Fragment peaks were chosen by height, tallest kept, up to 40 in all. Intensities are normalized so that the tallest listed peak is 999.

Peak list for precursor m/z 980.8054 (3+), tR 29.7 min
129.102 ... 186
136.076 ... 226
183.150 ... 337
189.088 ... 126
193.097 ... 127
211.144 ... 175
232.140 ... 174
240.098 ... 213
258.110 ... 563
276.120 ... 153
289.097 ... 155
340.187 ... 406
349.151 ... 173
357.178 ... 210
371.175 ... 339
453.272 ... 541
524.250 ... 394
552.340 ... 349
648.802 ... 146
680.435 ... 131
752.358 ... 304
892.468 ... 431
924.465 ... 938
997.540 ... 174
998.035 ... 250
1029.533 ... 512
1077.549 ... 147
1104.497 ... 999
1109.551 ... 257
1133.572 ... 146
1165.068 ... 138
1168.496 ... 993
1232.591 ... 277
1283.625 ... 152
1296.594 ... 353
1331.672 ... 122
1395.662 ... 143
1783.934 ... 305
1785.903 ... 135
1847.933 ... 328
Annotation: 1104.497 y10-64 | 1168.496 y10 | 924.465 y16^2 | 258.110 b3-18 | 453.272 IPIE internal | 1029.533 y18^2 | 892.468 y16-64^2 | 340.187 PIE internal | 524.250 y4 | 1296.594 y11 | 552.340 PIELV internal | 371.175 C[Carbamidomethyl]PI internal | 183.150 PI-28 internal | 1847.933 y16 | 1783.934 y16-64 | 752.358 y6 | 1232.591 y11-64 | 1109.551 y19^2 | 998.035 y18-64^2+i | 136.076 Imm-Y | 357.178 b4-18 | 211.144 PI internal | 232.140 y2 | 997.540 y18-64^2 | 349.151 GYQ internal | 289.097 QC[Carbamidomethyl] internal | 276.120 b3 | 1283.625 y22^2 | 1077.549 y19-64^2 | 648.802 y11^2 | 1395.662 y12 | 1165.068 y20-17^2 | 680.435 PIELVK internal | 189.088 b2 | 1331.672 y12-64
Best candidate: TSSVGYQC[Carbamidomethyl]PIPIELVKPM[Oxidation]GDIDYEGR
Est. probability: 90%
Elemental formula: C128H202N32O43S2
Error: -3.4 ppm
Explained intensity: 93%
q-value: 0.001
Precursor neutral mass: 2939.394 Da
Specificity: one end was not made by the enzyme
Residues the ladder does not order: T1-S2, G5-Q7, P9-I10, P11-L14, P17-D20, I21-D22, Y23-E24, G25-R26

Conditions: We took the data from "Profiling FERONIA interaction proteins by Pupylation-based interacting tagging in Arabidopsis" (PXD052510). The sample was sourced from Arabidopsis thaliana. The study profiles proteins interacting with the receptor kinase FERONIA in Arabidopsis using pupylation-based proximity tagging (PUP-IT) with FLAG-PupE enrichment. Protoplasts transiently expressing FER-PafA (or PafA alone) and seedlings or flowers of an estradiol-inducible PUP-IT FER transgenic line (estradiol versus DMSO) were analysed in triplicate. Experimental condition: strain: Col-0; extract: anti-FLAG immunoprecipitation of pupylated proteins. The protease used was trypsin. Precursors were fragmented using HCD; instrument: Orbitrap Fusion Lumos.